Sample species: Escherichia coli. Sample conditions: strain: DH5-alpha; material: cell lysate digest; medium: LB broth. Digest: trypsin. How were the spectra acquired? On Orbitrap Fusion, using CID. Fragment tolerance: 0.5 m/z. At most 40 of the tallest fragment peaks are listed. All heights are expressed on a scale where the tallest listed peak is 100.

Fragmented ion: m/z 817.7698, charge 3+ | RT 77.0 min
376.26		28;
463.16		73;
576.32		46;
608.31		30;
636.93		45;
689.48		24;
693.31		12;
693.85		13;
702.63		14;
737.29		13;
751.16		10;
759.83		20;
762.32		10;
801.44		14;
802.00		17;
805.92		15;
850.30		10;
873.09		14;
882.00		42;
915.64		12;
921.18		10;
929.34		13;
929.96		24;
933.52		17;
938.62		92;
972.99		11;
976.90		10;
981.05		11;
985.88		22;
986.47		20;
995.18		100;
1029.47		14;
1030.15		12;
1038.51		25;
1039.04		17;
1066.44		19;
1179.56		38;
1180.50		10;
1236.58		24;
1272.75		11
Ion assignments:
y1+ +K(+229.16)	376.26
y2+ +S	463.16
y3+ +L	576.32
y4+ +L	689.48
y6+ +DE	933.52
y9++ +PNA	608.31
y10+ +G	1272.75
y10++	636.93
y11++ +L	693.85
y15++	915.64
b7+	737.29
b8+ +L	850.30
b10+ +SE	1066.44
b11+ +L	1179.56
b12+ +G	1236.58
b15++ +PNA	759.83
b17++ +DE	882.00
b18++ +L	938.62
b19++ +L	995.18
b20++ +S	1038.51
b17-H2O++	873.09
y13++ or y5-NH3+	801.44
y17++ or b20-H2O++	1029.47
b11+ iso1	1180.50
Interpretation: ISHGQVDLSELGPNADELLSK(+229.16)
Confidence in the match: very strong
Modifications: a TMT 6/10/11-plex tag on K21 | Molecular formula: C103[13C]4H176N27[15N]O37 | Precursor error: +0.8 ppm | Cleavages seen: 11 of 20 | Source protein: Glutamine--fructose-6-phosphate aminotransferase [isomerizing] (glmS, Q8XEG2) | Measured neutral mass: 2450.288 Da | Order not shown by the fragments: I1-V6, S9-E10, P13-A15, D16-E17